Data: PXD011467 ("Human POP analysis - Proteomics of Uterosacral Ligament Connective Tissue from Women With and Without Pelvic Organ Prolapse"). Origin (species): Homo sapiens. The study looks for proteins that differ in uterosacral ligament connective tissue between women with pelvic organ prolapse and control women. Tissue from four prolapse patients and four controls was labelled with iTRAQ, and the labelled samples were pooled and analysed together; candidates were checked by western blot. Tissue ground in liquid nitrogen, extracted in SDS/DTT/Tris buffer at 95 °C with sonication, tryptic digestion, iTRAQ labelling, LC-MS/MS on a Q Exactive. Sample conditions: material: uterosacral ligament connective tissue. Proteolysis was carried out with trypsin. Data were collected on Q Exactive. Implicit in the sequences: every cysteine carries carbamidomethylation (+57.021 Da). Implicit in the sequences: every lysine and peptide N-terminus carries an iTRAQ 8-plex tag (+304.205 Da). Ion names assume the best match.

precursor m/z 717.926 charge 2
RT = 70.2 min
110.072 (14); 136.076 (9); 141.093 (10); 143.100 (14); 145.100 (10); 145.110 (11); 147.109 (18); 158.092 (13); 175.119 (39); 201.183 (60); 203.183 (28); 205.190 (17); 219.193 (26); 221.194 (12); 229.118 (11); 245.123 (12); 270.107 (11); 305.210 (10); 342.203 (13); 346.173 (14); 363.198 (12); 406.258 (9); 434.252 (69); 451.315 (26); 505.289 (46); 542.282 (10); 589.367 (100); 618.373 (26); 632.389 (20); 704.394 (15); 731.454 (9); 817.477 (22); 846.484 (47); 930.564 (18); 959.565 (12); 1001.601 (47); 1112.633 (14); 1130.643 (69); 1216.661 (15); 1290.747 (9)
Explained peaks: 175.119 = y1, 363.198 = y3, 589.367 = y5, 704.394 = y6, 817.477 = y7, 930.564 = y8, 1001.601 = y9, 434.252 = b1, 505.289 = b2, 618.373 = b3, 731.454 = b4, 846.484 = b5, 959.565 = b6, 158.092 = y1-NH3, 245.123 = y2-NH3, 346.173 = y3-NH3, 406.258 = a1, 229.118 = internal LD, 342.203 = internal ILD, 305.210 = intact tag
Candidate sequences:
1) EAILDIITSR | 99%
Modified residues: only the fixed ones
Calculated monoisotopic mass: 1433.8396 Da
Bonds covered: 8 of 9
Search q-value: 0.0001
Organism: Homo sapiens
Neutral mass: 1433.837 Da
Order taken from the database: T8-S9